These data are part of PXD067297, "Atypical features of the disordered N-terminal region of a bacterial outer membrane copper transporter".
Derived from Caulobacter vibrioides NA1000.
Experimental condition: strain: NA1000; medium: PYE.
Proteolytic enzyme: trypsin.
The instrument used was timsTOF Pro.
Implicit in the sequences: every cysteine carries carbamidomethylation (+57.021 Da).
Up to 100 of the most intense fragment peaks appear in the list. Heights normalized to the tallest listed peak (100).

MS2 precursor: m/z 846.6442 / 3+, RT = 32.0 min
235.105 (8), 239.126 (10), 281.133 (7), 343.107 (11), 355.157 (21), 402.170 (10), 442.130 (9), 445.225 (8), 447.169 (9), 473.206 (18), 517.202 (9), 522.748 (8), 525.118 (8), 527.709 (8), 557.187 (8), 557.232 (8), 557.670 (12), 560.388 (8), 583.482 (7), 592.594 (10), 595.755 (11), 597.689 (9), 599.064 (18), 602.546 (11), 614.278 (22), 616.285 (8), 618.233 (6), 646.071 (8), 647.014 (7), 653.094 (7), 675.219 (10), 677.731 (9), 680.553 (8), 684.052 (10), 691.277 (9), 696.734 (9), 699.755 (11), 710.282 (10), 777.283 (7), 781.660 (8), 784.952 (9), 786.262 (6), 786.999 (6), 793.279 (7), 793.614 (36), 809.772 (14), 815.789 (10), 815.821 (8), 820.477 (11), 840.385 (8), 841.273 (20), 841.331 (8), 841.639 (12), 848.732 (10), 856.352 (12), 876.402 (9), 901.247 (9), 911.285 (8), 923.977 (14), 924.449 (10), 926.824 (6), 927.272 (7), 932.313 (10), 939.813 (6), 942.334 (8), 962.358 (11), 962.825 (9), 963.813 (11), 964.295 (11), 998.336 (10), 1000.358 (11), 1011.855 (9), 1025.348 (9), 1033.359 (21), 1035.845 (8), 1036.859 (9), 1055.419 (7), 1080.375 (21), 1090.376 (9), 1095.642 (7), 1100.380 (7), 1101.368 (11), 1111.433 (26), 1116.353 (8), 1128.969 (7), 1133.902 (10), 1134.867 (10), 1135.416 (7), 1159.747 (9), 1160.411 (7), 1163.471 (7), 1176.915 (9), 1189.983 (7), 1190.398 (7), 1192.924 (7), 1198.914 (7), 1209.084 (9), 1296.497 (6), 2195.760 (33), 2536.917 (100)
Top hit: AAEAEAAQDM(+15.99)AEGGAGSFEGDHYEA, carrying a calcium ion in place of two protons (+37.947 Da) at an undetermined site (prob. 40%); alternatively another sequence or form (prob. 60%)
Precursor neutral mass: 2536.911 Da
Peak assignments:
  691.277 y6
  527.709 y9 2+
  1111.433 y10
  1296.497 y13
  962.825 y18 2+
  998.336 y19 2+
  2195.760 y21
  1133.902 y22 2+
  614.278 b7
  1160.411 b23 2+
  1025.348 y20-NH3 2+